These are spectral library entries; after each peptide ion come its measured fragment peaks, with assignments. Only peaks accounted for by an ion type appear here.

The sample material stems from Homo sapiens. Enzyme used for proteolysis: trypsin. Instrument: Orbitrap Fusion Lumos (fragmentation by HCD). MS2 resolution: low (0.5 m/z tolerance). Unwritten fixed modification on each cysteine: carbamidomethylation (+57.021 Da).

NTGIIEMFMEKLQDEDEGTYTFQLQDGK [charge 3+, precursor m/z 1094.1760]
188.02 / 18 a2
204.11 / 25 y2
216.06 / 100 b2
255.10 / 22 b3-H2O
273.08 / 64 b3
319.07 / 28 y3
358.18 / 33 a4
369.22 / 15 b4-NH3
386.18 / 48 b4
430.07 / 15 y4-NH3
447.18 / 37 y4
560.28 / 38 y5
611.29 / 13 b6-NH3
671.33 / 14 y6-NH3
688.30 / 29 y6
835.36 / 31 y7
836.33 / 14 y7 13C
888.41 / 13 b8-H2O
936.44 / 50 y8
1058.35 / 13 y18++
1099.50 / 36 y9
1100.53 / 27 y9 13C
1188.24 / 12 y20++
1200.55 / 13 y10
1201.63 / 12 y10 13C
1257.67 / 37 y11
1258.59 / 18 y11 13C
1261.97 / 16 y21++
1386.59 / 20 y12
1391.75 / 12 y23++
1448.37 / 24 y24++
1533.46 / 14 y26++
1745.68 / 12 y15
1746.69 / 13 y15 13C
Confidence: confident